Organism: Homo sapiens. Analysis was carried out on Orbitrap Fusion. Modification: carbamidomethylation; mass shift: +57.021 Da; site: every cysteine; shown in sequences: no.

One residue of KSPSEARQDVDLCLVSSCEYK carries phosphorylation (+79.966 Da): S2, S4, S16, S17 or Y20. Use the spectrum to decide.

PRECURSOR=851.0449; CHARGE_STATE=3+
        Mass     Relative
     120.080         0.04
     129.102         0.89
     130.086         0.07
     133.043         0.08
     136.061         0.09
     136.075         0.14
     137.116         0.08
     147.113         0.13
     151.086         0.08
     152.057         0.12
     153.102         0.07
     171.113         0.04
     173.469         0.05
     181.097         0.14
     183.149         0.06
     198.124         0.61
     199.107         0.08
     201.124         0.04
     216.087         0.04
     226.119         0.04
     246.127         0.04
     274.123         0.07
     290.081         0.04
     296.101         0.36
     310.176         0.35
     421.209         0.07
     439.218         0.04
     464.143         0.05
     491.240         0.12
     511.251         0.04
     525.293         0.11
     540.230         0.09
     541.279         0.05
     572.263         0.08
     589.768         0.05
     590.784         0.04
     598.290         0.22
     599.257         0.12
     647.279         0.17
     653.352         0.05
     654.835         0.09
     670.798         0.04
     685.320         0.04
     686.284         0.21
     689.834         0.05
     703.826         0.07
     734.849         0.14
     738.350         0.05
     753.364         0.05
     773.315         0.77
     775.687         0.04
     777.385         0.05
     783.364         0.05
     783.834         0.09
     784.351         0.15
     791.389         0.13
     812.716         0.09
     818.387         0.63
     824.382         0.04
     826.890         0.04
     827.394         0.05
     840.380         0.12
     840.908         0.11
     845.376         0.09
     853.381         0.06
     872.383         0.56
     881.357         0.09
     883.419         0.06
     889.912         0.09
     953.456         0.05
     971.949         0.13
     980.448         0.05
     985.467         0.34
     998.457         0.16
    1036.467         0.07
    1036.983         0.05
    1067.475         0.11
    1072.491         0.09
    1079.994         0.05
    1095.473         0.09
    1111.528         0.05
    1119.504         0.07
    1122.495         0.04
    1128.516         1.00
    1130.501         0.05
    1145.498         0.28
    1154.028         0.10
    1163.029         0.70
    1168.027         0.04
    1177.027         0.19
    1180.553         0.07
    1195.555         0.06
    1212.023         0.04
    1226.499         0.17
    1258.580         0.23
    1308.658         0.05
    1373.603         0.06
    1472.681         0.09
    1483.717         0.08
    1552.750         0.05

The modification lies on S2, hence KS(ph)PSEARQDVDLCLVSSCEYK. Placement on S2 fits y18^2 at 1079.994 and y19^2 at 1128.516; placement on S4 does not. The fragment evidence, y6 at 773.315, y7 at 872.383 and y19^2 at 1128.516, agrees with S2 but not with S16. With the modification on S2 there is a fit to y6 at 773.315, y7 at 872.383 and y19^2 at 1128.516; with it on S17 there is not.

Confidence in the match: highly likely
Assigned peaks: y1-H2O = 129.102, y1-NH3 = 130.086, imm(C(cam)) = 133.043, imm(Y) = 136.075, y1 = 147.113, b2-H3PO4 = 198.124, LC-CO internal = 246.127, LC internal = 274.123, CE internal = 290.081, b2 = 296.101, y2 = 310.176, y3-H2O = 421.209, y3 = 439.218, SSCE internal = 464.143, b9-H3PO4^2 = 491.240, b5-H3PO4 = 511.251, b9^2 = 540.230, PSEAR internal = 541.279, b10^2 = 589.768, b11-H3PO4^2 = 598.290, y4 = 599.257, b11^2 = 647.279, b12-H3PO4^2 = 654.835, y5 = 686.284, b12^2 = 703.826, b13-H3PO4^2 = 734.849, y6 = 773.315, b13^2 = 783.834, b14-H3PO4^2 = 791.389, precursor-H3PO4^3 = 818.387, b14^2 = 840.380, precursor-NH3^3 = 845.376, y7 = 872.383, b15^2 = 889.912, y16^2 = 971.949, y8 = 985.467, y17^2 = 1036.467, y17^2+i = 1036.983, b19-H3PO4^2 = 1072.491, y18^2 = 1079.994, y19-H2O^2 = 1119.504, y19^2 = 1128.516, y9 = 1145.498, b20-H3PO4^2 = 1154.028, y20-H3PO4^2 = 1163.029, b11-H3PO4 = 1195.555, y20^2 = 1212.023, y10 = 1258.580, b12-H3PO4 = 1308.658, y11 = 1373.603, y12 = 1472.681